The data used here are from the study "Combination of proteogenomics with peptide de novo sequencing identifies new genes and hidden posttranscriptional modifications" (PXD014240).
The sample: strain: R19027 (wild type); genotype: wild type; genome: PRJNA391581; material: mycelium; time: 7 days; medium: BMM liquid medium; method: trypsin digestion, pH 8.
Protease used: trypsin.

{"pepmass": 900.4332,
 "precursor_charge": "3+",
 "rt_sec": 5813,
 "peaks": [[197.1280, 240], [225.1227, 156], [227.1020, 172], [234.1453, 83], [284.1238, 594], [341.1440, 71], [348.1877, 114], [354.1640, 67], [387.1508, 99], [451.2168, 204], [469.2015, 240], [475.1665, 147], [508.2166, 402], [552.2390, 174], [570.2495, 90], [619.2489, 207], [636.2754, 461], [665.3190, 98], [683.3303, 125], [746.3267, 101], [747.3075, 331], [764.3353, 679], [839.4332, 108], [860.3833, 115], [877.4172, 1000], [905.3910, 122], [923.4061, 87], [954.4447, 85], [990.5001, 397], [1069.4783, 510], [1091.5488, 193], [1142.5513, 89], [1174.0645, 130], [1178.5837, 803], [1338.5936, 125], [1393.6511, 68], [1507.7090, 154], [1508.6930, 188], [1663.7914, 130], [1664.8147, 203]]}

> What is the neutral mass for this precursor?
By the relation M = (m/z − 1.00728) × 3, M is 2698.278 Da.

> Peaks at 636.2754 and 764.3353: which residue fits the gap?
The gap amounts to 128.0599; the matching residue is glutamine (Q) at residue mass 128.0586.

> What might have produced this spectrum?
[Gln->pyro-Glu]-QLEPADGQTLGVDDVSTLLQQC[Carbamidomethyl]NSK
Confidence in the match: 99%

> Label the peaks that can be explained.
877.4172: y7 | 1178.5837: y10 | 764.3353: y6 | 284.1238: internal PAD | 636.2754: y5 | 508.2166: y4 | 990.5001: y8 | 747.3075: y6-NH3 | 197.1280: a2 | 469.2015: internal PADGQ | 619.2489: y5-NH3 | 451.2168: b4 | 1091.5488: y9 | 227.1020: internal EP | 225.1227: b2 | 1507.7090: y13 | 1663.7914: y15 | 905.3910: b9-H2O | 860.3833: y7-NH3 | 348.1877: y3 | 746.3267: y6-H2O | 387.1508: internal GVDD | 570.2495: internal PADGQT | 923.4061: b9 | 234.1453: y2 | 341.1440: internal PADG | 354.1640: b3

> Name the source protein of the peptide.
White collar 1 protein (SMACR_03527, A0A8S8ZZF4), residues 532 to 556.

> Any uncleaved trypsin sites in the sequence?
No.

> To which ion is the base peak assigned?
m/z 877.4172 is due to y7, that is, the last 7 residues (LQQCNSK), charge 1+.